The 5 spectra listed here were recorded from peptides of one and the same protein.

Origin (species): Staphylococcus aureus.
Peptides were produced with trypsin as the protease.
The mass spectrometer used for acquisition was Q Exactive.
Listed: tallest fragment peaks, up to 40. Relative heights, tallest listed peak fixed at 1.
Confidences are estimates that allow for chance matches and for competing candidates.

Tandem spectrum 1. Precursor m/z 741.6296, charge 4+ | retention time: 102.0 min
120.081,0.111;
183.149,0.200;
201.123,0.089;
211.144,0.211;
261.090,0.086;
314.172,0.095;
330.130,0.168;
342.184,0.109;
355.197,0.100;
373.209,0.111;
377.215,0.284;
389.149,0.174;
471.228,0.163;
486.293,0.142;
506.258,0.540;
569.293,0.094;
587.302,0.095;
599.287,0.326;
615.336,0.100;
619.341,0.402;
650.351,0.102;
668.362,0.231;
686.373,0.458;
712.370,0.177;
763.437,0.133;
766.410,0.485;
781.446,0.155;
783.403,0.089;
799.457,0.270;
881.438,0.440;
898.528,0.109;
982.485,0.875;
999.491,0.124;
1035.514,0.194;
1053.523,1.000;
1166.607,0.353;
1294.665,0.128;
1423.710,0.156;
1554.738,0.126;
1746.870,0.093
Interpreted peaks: y3 +TTR = 377.215, y4 +E = 506.258, y5 +L = 619.341, y6 +F = 766.410, y7 +D = 881.438, y8 +T = 982.485, y9 +A = 1053.523, y10 +I = 1166.607, y11 +Q = 1294.665, y12 +E = 1423.710, y13 +M = 1554.738, b2 +VT = 201.123, b4 +TA = 373.209, b5 +I = 486.293, b6 +E = 615.336, b7 +A = 686.373, b8 +I = 799.457, b9 +V = 898.528, y9-H2O = 1035.514, y15-H2O = 1746.870, b4-H2O = 355.197, b7-H2O = 668.362, b8-H2O = 781.446, int PI-CO = 183.149, int PI = 211.144, int ME = 261.090, int AIE = 314.172, int VDD = 330.130, int PIM = 342.184, int MEQ = 389.149, int PIME = 471.228, int PIMEQ = 599.287, int PIMEQI = 712.370, F immonium = 120.081
Sequence: VTTAIEAIVDDAPIMEQIATDFLETTR
Posterior probability: 99%

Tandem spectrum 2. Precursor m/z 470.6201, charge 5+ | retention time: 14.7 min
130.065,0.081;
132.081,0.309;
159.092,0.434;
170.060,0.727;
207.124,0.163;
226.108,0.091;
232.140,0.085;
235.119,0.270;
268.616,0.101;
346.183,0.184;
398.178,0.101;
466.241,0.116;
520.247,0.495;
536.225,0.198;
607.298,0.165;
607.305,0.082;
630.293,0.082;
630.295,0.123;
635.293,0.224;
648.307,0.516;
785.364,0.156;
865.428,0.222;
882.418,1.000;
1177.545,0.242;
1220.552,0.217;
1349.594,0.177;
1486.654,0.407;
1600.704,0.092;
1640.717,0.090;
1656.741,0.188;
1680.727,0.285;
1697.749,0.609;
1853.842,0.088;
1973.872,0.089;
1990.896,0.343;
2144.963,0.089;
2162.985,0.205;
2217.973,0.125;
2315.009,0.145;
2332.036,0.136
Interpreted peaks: y2 +GR = 232.140, y3 +N = 346.183, y5 +SS = 520.247, y6 +Q = 648.307, y7 +H = 785.364, y8 +P = 882.418, y11 +NSH = 1220.552, y12 +E = 1349.594, y13 +H = 1486.654, y14 +N = 1600.704, y15 +P = 1697.749, y17 +GV = 1853.842, y18 +H = 1990.896, y20 +AT = 2162.985, y6-H2O = 630.295, y15-NH3 = 1680.727, y18-NH3 = 1973.872, y20-H2O = 2144.963, int HP-CO = 207.124, int HP = 235.119, W immonium = 159.092
Sequence: WATHGVPNHENSHPHQSSNGR
Posterior probability: 99%

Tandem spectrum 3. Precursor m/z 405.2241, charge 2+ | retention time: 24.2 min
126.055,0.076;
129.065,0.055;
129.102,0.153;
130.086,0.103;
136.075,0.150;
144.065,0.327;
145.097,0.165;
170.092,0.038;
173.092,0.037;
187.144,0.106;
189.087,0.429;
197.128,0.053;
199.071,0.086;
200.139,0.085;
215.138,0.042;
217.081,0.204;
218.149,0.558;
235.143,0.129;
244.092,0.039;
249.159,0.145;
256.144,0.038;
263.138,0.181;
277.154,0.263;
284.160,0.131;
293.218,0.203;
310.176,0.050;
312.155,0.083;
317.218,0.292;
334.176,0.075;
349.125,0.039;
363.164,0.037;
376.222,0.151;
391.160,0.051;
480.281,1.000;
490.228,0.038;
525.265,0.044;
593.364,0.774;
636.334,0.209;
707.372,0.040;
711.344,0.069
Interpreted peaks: y2 +AK = 218.149, y3 +V = 317.218, y4 +Y = 480.281, y5 +I = 593.364, b2 +DT = 217.081, y1-H2O = 129.102, y1-NH3 = 130.086, y2-H2O = 200.139, b2-H2O = 199.071, b3-H2O = 312.155, a2 = 189.087, int TI-CO = 187.144, int TI-H2O = 197.128, int TI = 215.138, int YV-CO = 235.143, int IY-CO = 249.159, int YV = 263.138, int IY = 277.154, int YVA = 334.176, int IYV = 376.222, Y immonium = 136.075
Sequence: DTIYVAK
Posterior probability: 99%

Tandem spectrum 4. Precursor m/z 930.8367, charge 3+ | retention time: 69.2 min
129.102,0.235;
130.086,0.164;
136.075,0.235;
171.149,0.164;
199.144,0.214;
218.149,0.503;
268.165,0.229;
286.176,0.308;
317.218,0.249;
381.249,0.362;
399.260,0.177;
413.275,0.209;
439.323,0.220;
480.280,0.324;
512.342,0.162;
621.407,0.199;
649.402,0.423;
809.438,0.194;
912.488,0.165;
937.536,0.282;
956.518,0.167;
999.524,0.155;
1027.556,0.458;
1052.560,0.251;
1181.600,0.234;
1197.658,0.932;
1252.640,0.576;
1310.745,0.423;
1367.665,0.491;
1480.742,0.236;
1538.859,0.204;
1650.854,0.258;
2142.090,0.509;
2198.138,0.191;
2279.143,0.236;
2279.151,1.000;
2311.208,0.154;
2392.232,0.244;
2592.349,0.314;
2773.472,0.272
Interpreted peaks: y2 +AK = 218.149, y3 +V = 317.218, y4 +Y = 480.280, y7 +DTI = 809.438, y8 +K = 937.536, y9 +D = 1052.560, y10 +E = 1181.600, y11 +A = 1252.640, y12 +D = 1367.665, y13 +L = 1480.742, y15 +GL = 1650.854, y18++ +YAL = 999.524, y20 +GS = 2142.090, y21 +H = 2279.151, y22 +L = 2392.232, y24 +SL = 2592.349, b2 +VV = 199.144, b3 +S = 286.176, b4 +L = 399.260, b5 +L = 512.342, b6 +H = 649.402, b9 +GSY = 956.518, b10 +A = 1027.556, b12 +LG = 1197.658, b13 +L = 1310.745, b15 +LD = 1538.859, b21 = 2198.138, b22 +I = 2311.208, y1-H2O = 129.102, y1-NH3 = 130.086, b3-H2O = 268.165, b4-H2O = 381.249, a2 = 171.149, a6 = 621.407, int VSLL = 413.275, Y immonium = 136.075
Sequence: VVSLLHGSYALGLLDAEDKDTIYVAK
Posterior probability: 99%

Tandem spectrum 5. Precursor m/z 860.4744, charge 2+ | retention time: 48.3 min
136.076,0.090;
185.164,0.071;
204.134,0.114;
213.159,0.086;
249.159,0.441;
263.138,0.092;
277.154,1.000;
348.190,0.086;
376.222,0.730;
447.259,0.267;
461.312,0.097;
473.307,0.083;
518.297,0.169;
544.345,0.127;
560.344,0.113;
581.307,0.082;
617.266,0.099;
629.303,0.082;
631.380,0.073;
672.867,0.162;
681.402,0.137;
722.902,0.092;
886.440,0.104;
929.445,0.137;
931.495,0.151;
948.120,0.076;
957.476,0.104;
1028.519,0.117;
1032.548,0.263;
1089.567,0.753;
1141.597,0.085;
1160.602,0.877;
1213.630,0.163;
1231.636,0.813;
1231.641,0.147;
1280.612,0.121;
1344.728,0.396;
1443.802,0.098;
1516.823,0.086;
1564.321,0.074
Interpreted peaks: y2 +GK = 204.134, y5 +GLV = 473.307, y6 +A = 544.345, y7 +H = 681.402, y9 +SY = 931.495, y10 +T = 1032.548, y11 +G = 1089.567, y12 +A = 1160.602, y13 +A = 1231.641, y14 +I = 1344.728, y14++ = 672.867, y15 +V = 1443.802, b2 +IY = 277.154, b3 +V = 376.222, b5 +IA = 560.344, b6 +A = 631.380, b15 = 1516.823, y13-H2O = 1213.630, a2 = 249.159, int VI-CO = 185.164, int VI = 213.159, int YV = 263.138, int YVIA = 447.259, Y immonium = 136.076
Sequence: IYVIAAGTSYHAGLVGK
Posterior probability: 99%

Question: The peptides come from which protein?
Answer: Glutamine--fructose-6-phosphate aminotransferase [isomerizing] (glmS, P64227).

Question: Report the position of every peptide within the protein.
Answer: WATHGVPNHENSHPHQSSNGR (74-94), VVSLLHGSYALGLLDAEDKDTIYVAK (149-174), DTIYVAK (168-174), IYVIAAGTSYHAGLVGK (294-310), VTTAIEAIVDDAPIMEQIATDFLETTR (436-462).

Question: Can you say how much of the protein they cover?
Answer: The peptides cover 91 of the 601 residues, i.e. 15%.